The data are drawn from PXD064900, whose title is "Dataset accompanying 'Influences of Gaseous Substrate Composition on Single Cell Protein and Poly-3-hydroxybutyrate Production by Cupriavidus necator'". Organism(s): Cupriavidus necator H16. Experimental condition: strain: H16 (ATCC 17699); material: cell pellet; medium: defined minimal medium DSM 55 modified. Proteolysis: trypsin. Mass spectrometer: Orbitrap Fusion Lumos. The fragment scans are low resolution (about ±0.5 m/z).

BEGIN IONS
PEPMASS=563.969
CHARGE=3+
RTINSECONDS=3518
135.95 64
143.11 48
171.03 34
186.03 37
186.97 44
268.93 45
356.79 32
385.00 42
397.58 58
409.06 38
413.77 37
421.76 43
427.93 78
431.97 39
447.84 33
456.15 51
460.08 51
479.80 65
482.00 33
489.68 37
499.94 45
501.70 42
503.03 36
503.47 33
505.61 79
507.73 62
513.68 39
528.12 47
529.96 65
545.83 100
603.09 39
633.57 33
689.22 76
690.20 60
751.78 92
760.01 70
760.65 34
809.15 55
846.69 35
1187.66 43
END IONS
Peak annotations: y10(2+) 545.83, y6 689.22, b11(2+) 529.96, a2 143.11, y11 1187.66, b10(2+) 501.70, y3 431.97, b2 171.03, y14(2+) 760.65, b5 503.47
Sequence: VAFGKPVSSQGVTQER (90%)
Molecular formula: C73H120N22O24
Monoisotopic mass: 1688.8846 Da
Matched intensity: 26%
Backbone bonds with an ion: 6 of 15
From protein: Acyl-CoA dehydrogenase (H16_A1091, Q0KCN9)